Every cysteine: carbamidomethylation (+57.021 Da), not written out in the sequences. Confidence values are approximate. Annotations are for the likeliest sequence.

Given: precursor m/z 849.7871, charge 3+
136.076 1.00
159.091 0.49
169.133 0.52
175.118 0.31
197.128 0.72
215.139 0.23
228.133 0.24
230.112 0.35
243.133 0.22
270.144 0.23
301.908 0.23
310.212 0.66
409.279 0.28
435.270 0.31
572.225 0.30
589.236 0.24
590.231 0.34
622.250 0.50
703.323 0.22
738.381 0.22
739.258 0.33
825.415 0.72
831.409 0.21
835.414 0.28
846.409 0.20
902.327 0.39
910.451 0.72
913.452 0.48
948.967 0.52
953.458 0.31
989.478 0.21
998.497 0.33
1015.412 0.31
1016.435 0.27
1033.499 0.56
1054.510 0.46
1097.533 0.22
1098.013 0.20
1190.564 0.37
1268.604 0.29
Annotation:
175.118 → y1
215.139 → a2
243.133 → b2
835.414 → y15^2+
846.409 → y7
913.452 → y17^2+
948.967 → y18^2+
998.497 → y19^2+
1268.604 → y11
Sequences that fit:
- LEPVLVAGVTVSNATLHNADEIER - 90%
Elemental formula: C110H183N31O38
Monoisotopic mass: 2546.3340 Da
Precursor mass error: +2.1 ppm
Matched intensity: 19%
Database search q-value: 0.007
Observed mass: 2546.339 Da
Order taken from the database: L1-E2, P3-L5, G8-V9, T10-N13, A14-H17, N18-E23

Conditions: Protease: trypsin. Fragmentation: HCD; instrument: Q Exactive.